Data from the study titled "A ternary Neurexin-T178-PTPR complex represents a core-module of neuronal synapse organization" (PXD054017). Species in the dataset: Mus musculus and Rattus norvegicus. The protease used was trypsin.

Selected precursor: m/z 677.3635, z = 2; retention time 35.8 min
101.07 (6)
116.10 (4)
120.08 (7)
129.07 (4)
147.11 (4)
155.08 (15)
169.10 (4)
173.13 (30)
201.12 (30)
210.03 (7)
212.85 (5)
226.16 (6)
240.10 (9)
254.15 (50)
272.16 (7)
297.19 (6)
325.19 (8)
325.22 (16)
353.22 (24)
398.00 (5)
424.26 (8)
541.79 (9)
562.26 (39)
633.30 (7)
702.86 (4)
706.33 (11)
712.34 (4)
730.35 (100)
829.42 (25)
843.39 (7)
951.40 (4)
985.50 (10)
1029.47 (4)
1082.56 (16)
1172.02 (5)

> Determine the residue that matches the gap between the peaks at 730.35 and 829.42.
A gap of 99.07 fits valine (V), residue mass 99.07.

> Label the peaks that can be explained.
y1 +K = 147.11, y5 = 562.26, y6 +A = 633.30, y7 +P = 730.35, y8 +V = 829.42, y10 +GV = 985.50, y11 +P = 1082.56, y11++ = 541.79, b2 +TV = 201.12, b3 +A = 272.16, y7-H2O = 712.34, b3-H2O = 254.15, a2 = 173.13, PG internal = 155.08, AP internal = 169.10, VAPG internal = 325.19, PGVV internal = 353.22

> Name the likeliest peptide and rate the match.
TVAPGVVPAPC(+57.02)ASK [99%]

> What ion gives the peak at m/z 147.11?
For m/z 147.11, the assignment is y1: the last residue (K), charge 1+.

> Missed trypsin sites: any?
No.

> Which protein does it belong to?
Copine-7 (Cpne7, H1UBN0, Rattus norvegicus), residues 8 to 21 (not unique: other genes encoding it, 1).